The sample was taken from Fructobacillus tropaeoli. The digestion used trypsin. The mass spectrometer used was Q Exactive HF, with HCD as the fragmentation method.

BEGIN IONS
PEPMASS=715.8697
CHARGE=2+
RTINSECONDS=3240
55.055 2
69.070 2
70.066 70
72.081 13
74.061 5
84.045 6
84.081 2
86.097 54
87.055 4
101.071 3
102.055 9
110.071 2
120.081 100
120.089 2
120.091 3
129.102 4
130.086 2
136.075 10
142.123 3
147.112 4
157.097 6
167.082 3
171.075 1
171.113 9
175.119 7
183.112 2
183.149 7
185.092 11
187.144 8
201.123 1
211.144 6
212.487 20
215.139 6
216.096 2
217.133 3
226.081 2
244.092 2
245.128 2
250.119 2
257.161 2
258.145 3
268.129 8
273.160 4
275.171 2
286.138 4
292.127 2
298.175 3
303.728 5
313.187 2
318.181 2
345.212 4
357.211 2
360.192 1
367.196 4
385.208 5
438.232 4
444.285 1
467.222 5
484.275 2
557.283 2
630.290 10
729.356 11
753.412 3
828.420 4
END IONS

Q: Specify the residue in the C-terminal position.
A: That is arginine (R).

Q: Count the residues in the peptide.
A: Length: 12 residues.

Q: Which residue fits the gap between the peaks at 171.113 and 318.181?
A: The spacing comes out at 147.068. That corresponds to phenylalanine (F), residue mass 147.068.

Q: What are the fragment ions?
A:
ion	m/z
Imm-P	70.07
Imm-V	72.08
Imm-T	74.06
Imm-E-H2O	84.05
Imm-L/I	86.10
Imm-E	102.06
Imm-F	120.08
Imm-Y	136.08
internal PS-CO	157.10
internal PS-H2O	167.08
b2	171.11
y1	175.12
internal TV-H2O	183.11
internal PS	185.09
internal TV	201.12
internal FP-CO	217.13
internal FP	245.13
internal PST-H2O	268.13
internal PST	286.14
b3	318.18
internal PSTV	385.21
y3	467.22
internal PSTVV	484.28
y9++	557.28
y4	630.29
y5	729.36
y6	828.42

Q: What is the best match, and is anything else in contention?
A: IGFPSTVVYYER - almost certain, 99%

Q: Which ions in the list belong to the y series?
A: y1, y3, y4, y5, y6 and y9.

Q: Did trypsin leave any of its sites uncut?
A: Zero.

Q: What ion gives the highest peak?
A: It is Imm-F at m/z 120.081: the immonium ion of phenylalanine.